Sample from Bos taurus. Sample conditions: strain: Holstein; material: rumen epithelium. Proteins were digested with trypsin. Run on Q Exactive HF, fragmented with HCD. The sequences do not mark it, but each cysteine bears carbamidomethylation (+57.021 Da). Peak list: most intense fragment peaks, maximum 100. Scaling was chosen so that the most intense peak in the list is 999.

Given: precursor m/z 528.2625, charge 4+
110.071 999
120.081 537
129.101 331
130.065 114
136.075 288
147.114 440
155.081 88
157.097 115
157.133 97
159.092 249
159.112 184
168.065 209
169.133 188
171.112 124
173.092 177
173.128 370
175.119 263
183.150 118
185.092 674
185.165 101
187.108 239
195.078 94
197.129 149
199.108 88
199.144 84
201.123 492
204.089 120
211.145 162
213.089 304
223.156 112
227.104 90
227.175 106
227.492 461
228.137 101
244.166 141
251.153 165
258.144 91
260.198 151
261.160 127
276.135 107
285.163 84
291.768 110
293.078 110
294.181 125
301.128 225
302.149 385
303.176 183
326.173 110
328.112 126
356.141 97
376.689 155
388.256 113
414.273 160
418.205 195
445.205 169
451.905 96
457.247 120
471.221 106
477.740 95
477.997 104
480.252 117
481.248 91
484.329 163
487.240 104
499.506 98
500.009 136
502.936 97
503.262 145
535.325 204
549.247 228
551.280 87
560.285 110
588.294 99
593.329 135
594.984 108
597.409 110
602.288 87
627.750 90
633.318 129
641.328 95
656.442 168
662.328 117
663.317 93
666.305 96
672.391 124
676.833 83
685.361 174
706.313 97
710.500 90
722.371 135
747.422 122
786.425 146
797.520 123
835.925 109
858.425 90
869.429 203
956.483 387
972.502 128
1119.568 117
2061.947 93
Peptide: DPDIYHHLFWNHFQIK
Certainty: 0.99
Other candidates: n/a
Chemical formula: C102H136N26O24; Calculated mass: 2109.0221 Da; Intensity explained: 35%; Cleavages seen: 13 of 15; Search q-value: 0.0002; Order taken from the database: I4-Y5, H7-L8
Explained peaks: 110.071 -> immonium H; 120.081 -> immonium F; 129.101 -> y1-H2O; 136.075 -> immonium Y; 147.114 -> y1; 159.092 -> immonium W; 185.092 -> a2; 195.078 -> b2-H2O; 213.089 -> b2; 260.198 -> y2; 326.173 -> int PDI; 328.112 -> b3; 388.256 -> y3; 457.247 -> y10³⁺; 499.506 -> y15⁴⁺; 502.936 -> y11³⁺; 535.325 -> y4; 560.285 -> y8²⁺; 594.984 -> y13³⁺; 633.318 -> y14³⁺; 672.391 -> y5; 685.361 -> y10²⁺; 786.425 -> y6; 972.502 -> y7; 1119.568 -> y8